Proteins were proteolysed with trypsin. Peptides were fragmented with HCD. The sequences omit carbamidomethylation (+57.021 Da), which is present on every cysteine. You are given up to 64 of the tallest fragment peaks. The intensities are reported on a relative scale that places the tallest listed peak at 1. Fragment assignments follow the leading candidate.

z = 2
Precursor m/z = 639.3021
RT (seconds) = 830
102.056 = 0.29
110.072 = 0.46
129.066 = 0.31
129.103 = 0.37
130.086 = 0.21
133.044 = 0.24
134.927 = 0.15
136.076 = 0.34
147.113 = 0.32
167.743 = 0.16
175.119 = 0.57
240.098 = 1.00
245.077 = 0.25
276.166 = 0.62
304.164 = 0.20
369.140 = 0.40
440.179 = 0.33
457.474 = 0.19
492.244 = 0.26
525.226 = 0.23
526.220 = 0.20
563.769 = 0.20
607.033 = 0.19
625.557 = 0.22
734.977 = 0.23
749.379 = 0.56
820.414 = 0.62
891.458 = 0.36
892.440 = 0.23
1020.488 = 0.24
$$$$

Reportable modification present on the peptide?
Modifications to report: none.

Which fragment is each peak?
240.098 b2-18; 276.166 y2; 820.414 y8; 175.119 y1; 749.379 y7; 369.140 b3-18; 891.458 y9; 440.179 b4-18; 102.056 a1; 492.244 y4; 1020.488 y10

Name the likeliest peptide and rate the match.
EQEAASAVTDTR (99%)